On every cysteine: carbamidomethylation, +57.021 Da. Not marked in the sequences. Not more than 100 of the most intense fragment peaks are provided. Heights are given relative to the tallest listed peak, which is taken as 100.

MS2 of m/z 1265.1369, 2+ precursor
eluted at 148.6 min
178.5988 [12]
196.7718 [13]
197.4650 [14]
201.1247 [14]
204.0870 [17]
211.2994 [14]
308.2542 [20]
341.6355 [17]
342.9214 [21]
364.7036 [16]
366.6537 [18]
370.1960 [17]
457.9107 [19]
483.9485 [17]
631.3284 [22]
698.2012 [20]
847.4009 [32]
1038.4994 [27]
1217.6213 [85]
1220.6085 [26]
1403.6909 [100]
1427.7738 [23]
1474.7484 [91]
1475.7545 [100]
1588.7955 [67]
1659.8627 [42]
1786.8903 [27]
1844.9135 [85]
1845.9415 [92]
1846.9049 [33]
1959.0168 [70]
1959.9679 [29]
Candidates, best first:
- QADWALGEALAWGSLLSEGYHVR, probability 0.90
PTMs: none
Calculated monoisotopic mass: 2528.2448 Da
Precursor error: +5.7 ppm
Explained intensity: 43%
Cleavages seen: 6 of 22
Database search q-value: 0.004
From protein: oxoglutarate dehydrogenase (succinyl-transferring) (MEDL_47223, A0A8S3TLU8)
Species: Mytilus edulis
What each peak is: 631.3284: y5, 847.4009: y7, 1217.6213: y11, 1403.6909: y12, 1474.7484: y13, 1844.9135: y17, 1475.7545: y13 M+1

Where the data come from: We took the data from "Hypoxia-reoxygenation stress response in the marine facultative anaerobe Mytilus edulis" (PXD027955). The sample derives from Mytilus edulis. Recorded for this sample: material: digestive gland mitochondria; extract: phosphoprotein enrichment; treatment: hypoxia-reoxygenation (10 min anoxia, 15 min reoxygenation). The proteins were cleaved with trypsin. Instrument: Q Exactive.